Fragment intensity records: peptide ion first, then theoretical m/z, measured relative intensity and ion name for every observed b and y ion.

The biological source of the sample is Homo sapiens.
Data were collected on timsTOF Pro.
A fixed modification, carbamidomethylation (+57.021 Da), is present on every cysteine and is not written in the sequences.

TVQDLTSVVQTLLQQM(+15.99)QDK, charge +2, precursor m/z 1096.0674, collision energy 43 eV
[390.198,93%] y3,
[444.209,88%] b4,
[537.234,96%] y4,
[658.341,100%] b6,
[665.292,80%] y5,
[745.373,86%] b7,
[793.351,100%] y6,
[844.441,87%] b8,
[906.435,100%] y7,
[1019.519,86%] y8,
[1071.568,63%] b10,
[1248.625,42%] y10

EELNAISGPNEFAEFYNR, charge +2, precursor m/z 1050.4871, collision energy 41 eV
[259.092,35%] b2,
[289.162,34%] y2,
[372.177,54%] b3,
[452.225,53%] y3,
[486.219,31%] b4,
[557.257,77%] b5,
[599.294,100%] y4,
[670.341,45%] b6,
[728.336,48%] y5,
[757.373,27%] b7,
[799.373,18%] y6,
[814.394,22%] b8,
[946.442,20%] y7,
[1025.490,8%] b10,
[1075.484,23%] y8,
[1154.532,4%] b11,
[1189.527,11%] y9,
[1286.580,23%] y10,
[1301.601,12%] b12,
[1343.601,30%] y11,
[1372.638,13%] b13,
[1430.634,3%] y12,
[1543.718,18%] y13

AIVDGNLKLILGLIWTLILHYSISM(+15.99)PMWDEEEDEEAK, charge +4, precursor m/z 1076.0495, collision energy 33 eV
[347.193,70%] y3,
[640.252,40%] y10(2+),
[660.916,83%] b13(2+),
[717.458,100%] b14(2+),
[754.298,42%] y12(2+),
[827.816,44%] y13(2+),
[849.347,50%] y7,
[978.390,63%] y8,
[1507.589,27%] y12

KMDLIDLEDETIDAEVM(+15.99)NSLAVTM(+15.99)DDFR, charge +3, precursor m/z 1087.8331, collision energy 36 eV
[322.187,83%] y2,
[437.214,57%] y3,
[552.241,48%] y4,
[601.338,30%] b5,
[699.277,22%] y5,
[708.850,38%] b12(2+),
[716.316,41%] y12(2+),
[716.365,48%] b6,
[765.850,66%] y13(2+),
[766.363,49%] b13(2+),
[800.324,86%] y6,
[801.882,68%] b14(2+),
[829.449,36%] b7,
[830.371,50%] y14(2+),
[865.890,43%] y15(2+),
[866.403,45%] b15(2+),
[899.393,40%] y7,
[915.938,31%] b16(2+),
[923.403,49%] y16(2+),
[970.430,100%] y8,
[979.945,54%] y17(2+),
[1030.469,35%] y18(2+),
[1073.518,30%] b9,
[1083.514,26%] y9,
[1089.993,97%] b19(2+),
[1146.535,45%] b20(2+),
[1170.546,23%] y10,
[1182.053,23%] b21(2+),
[1202.561,27%] b10,
[1231.588,36%] b22(2+),
[1282.111,39%] b23(2+),
[1303.609,35%] b11

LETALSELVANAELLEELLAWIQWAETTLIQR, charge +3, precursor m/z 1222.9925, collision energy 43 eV
[303.178,79%] y2,
[416.262,50%] y3,
[528.303,38%] b5,
[529.346,30%] y4,
[615.335,51%] b6,
[630.393,32%] y5,
[731.441,72%] y6,
[744.377,31%] b7,
[857.461,68%] b8,
[860.484,49%] y7,
[931.521,59%] y8,
[956.530,100%] b9,
[986.039,76%] y16(2+),
[1027.567,31%] b10,
[1117.600,41%] y9,
[1141.610,35%] b11,
[1212.647,28%] b12,
[1245.659,36%] y10,
[1358.743,11%] y11,
[1544.822,24%] y12